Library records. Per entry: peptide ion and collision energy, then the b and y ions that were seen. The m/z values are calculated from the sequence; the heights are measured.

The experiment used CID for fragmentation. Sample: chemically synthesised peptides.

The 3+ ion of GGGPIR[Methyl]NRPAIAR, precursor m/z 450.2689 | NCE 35
172.072 / 3 "b3"
175.119 / 11 "y1"
215.642 / 1 "y4++"
246.156 / 9 "y2"
264.169 / 9 "y5++"
269.124 / 2 "b4"
276.666 / 1 "b6++"
333.688 / 7 "b7++"
342.219 / 8 "y6++"
359.240 / 8 "y3"
382.208 / 16 "b5"
399.241 / 25 "y7++"
411.738 / 95 "b8++"
430.277 / 44 "y4"
460.265 / 2 "b9++"
484.299 / 6 "y8++"
495.783 / 8 "b10++"
527.330 / 100 "y5"
540.841 / 2 "y9++"
552.325 / 30 "b6"
587.844 / 59 "b12++"
589.367 / 7 "y10++"
617.878 / 21 "y11++"
646.389 / 3 "y12++"
666.368 / 9 "b7"
683.431 / 10 "y6"
822.469 / 1 "b8"

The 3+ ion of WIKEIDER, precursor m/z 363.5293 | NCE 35
210.098 / 4 "y3++"
266.640 / 4 "y4++"
300.171 / 9 "b2"
304.162 / 57 "y2"
331.161 / 4 "y5++"
335.700 / 9 "b5++"
393.213 / 13 "b6++"
395.209 / 74 "y6++"
419.188 / 61 "y3"
451.751 / 100 "y7++"
457.735 / 4 "b7++"
661.315 / 17 "y5"

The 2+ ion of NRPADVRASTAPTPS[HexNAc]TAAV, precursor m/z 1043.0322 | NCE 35
439.241 / 2 "b4"
554.268 / 80 "b5"
653.337 / 2 "b6"
669.350 / 1 "b13++"
766.402 / 1 "y14++"
809.438 / 2 "b7"
862.932 / 1 "b15++"
880.475 / 1 "b8"
913.456 / 1 "b16++"
984.493 / 9 "b18++"
986.011 / 1 "y18++"
1276.627 / 1 "y12"
1432.728 / 5 "y13"
1531.796 / 100 "y14"
1814.913 / 5 "y17"

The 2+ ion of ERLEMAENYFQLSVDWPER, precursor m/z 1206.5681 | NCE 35
401.214 / 3 "y3"
528.278 / 3 "b4"
587.294 / 100 "y4"
659.318 / 1 "b5"
702.321 / 4 "y5"
730.355 / 1 "b6"
801.389 / 1 "y6"
841.894 / 3 "y13++"
859.398 / 6 "b7"
888.421 / 4 "y7"
973.441 / 1 "b8"
1001.505 / 3 "y8"
1129.564 / 2 "y9"
1142.047 / 23 "y18++"
1276.632 / 2 "y10"
1411.631 / 2 "b11"
1439.695 / 3 "y11"
1524.715 / 2 "b12"
1553.738 / 7 "y12"
1682.781 / 1 "y13"
1710.816 / 2 "b14"
1753.818 / 2 "y14"
1825.843 / 60 "b15"
1884.859 / 2 "y15"

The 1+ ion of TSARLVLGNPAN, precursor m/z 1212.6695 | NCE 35
416.225 / 10 "b4"
529.309 / 1 "b5"
585.299 / 10 "y6"
628.378 / 11 "b6"
684.367 / 1 "y7"
741.462 / 13 "b7"
797.452 / 3 "y8"
798.483 / 12 "b8"
912.526 / 80 "b9"
953.553 / 8 "y9"
1009.579 / 10 "b10"
1024.590 / 17 "y10"
1080.616 / 100 "b11"
1111.622 / 6 "y11"

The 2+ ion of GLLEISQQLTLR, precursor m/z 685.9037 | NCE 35
284.197 / 8 "b3"
288.203 / 21 "y2"
389.251 / 67 "y3"
413.239 / 21 "b4"
423.246 / 1 "y7++"
479.788 / 2 "y8++"
502.335 / 32 "y4"
526.324 / 31 "b5"
544.309 / 5 "y9++"
600.851 / 31 "y10++"
613.356 / 16 "b6"
630.393 / 33 "y5"
657.393 / 12 "y11++"
741.414 / 13 "b7"
758.452 / 29 "y6"
845.484 / 100 "y7"
869.473 / 20 "b8"
958.568 / 41 "y8"
982.557 / 53 "b9"
1083.604 / 23 "b10"
1087.611 / 18 "y9"
1196.688 / 15 "b11"
1200.695 / 2 "y10"

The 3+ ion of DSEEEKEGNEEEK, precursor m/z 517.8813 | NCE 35
203.066 / 7 "b2"
276.155 / 3 "y2"
324.645 / 2 "y5++"
332.109 / 2 "b3"
353.156 / 4 "y6++"
359.648 / 1 "b6++"
405.198 / 4 "y3"
417.677 / 4 "y7++"
424.169 / 2 "b7++"
452.680 / 8 "b8++"
461.151 / 10 "b4"
481.725 / 15 "y8++"
509.702 / 41 "b9++"
534.241 / 5 "y4"
546.246 / 31 "y9++"
574.223 / 1 "b10++"
590.194 / 6 "b5"
610.768 / 67 "y10++"
638.744 / 6 "b11++"
648.284 / 8 "y5"
675.289 / 100 "y11++"
703.266 / 5 "b12++"
705.305 / 9 "y6"
718.289 / 4 "b6"
834.348 / 1 "y7"

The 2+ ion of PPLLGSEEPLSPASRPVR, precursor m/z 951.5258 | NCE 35
308.197 / 7 "b3"
371.240 / 14 "y3"
421.281 / 14 "b4"
478.302 / 7 "b5"
491.793 / 2 "y9++"
527.341 / 4 "y4"
540.320 / 11 "y10++"
565.334 / 7 "b6"
604.841 / 11 "y11++"
614.373 / 5 "y5"
669.362 / 2 "y12++"
685.410 / 2 "y6"
694.377 / 41 "b7"
712.878 / 9 "y13++"
741.389 / 16 "y14++"
766.409 / 14 "b15++"
782.463 / 25 "y7"
797.931 / 12 "y15++"
814.936 / 5 "b16++"
823.420 / 80 "b8"
854.473 / 57 "y16++"
864.470 / 20 "b17++"
869.495 / 23 "y8"
902.999 / 75 "y17++"
920.472 / 93 "b9"
1033.556 / 14 "b10"
1079.632 / 100 "y10"
1120.589 / 12 "b11"
1208.675 / 38 "y11"
1217.641 / 4 "b12"
1288.678 / 12 "b13"
1337.717 / 4 "y12"
1424.749 / 5 "y13"
1481.771 / 9 "y14"
1531.812 / 18 "b15"
1594.855 / 4 "y15"
1707.939 / 2 "y16"
1727.933 / 14 "b17"

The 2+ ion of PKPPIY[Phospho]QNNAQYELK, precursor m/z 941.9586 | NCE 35
552.303 / 1 "y4"
780.858 / 3 "y12++"
812.364 / 2 "b13++"
829.385 / 100 "y13++"
868.906 / 2 "b14++"
893.432 / 26 "y14++"
1331.614 / 1 "b11"
1350.573 / 1 "y10"
1494.678 / 1 "b12"
1560.709 / 1 "y12"
1657.762 / 2 "y13"

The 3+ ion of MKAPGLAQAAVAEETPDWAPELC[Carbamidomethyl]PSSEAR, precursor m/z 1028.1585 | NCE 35
399.221 / 1 "b8++"
470.258 / 4 "b10++"
573.266 / 24 "y10++"
598.338 / 2 "b6"
608.785 / 3 "y11++"
646.315 / 27 "y6"
669.375 / 2 "b7"
684.353 / 2 "b14++"
701.825 / 2 "y12++"
734.877 / 3 "b15++"
783.403 / 2 "b16++"
797.434 / 2 "b8"
806.346 / 24 "y7"
807.865 / 28 "y14++"
840.917 / 9 "b17++"
858.388 / 7 "y15++"
868.471 / 3 "b9"
919.430 / 11 "y8"
922.910 / 2 "y16++"
933.956 / 17 "b18++"
939.508 / 5 "b10"
969.475 / 56 "b19++"
987.431 / 4 "y17++"
1038.576 / 5 "b11"
1048.473 / 3 "y9"
1072.484 / 2 "y19++"
1082.523 / 6 "b21++"
1109.614 / 6 "b12"
1139.065 / 6 "b22++"
1145.526 / 100 "y10"
1216.563 / 24 "y11"
1219.080 / 11 "b23++"
1238.656 / 3 "b13"
1267.606 / 1 "b24++"
1367.699 / 4 "b14"
1376.648 / 4 "y26++"
1402.642 / 5 "y12"
1419.160 / 2 "b27++"
1454.678 / 1 "b28++"
1468.746 / 15 "b15"
1614.722 / 12 "y14"
1680.826 / 1 "b17"
1866.906 / 1 "b18"
1937.943 / 6 "b19"

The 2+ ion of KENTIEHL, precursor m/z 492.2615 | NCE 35
258.145 / 2 "b2"
269.161 / 19 "y2"
372.188 / 2 "b3"
398.203 / 9 "y3"
426.714 / 100 "b7++"
473.235 / 2 "b4"
511.287 / 4 "y4"
586.320 / 6 "b5"
612.335 / 5 "y5"
715.362 / 30 "b6"
726.378 / 19 "y6"
852.421 / 7 "b7"
855.421 / 31 "y7"

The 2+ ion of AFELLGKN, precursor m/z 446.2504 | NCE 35
133.061 / 16 "y1"
219.113 / 33 "b2"
261.156 / 5 "y2"
318.177 / 70 "y3"
337.198 / 2 "y6++"
348.155 / 19 "b3"
380.224 / 5 "b7++"
410.732 / 4 "y7++"
431.261 / 38 "y4"
461.239 / 21 "b4"
544.345 / 28 "y5"
574.324 / 62 "b5"
631.345 / 22 "b6"
673.388 / 48 "y6"
759.440 / 100 "b7"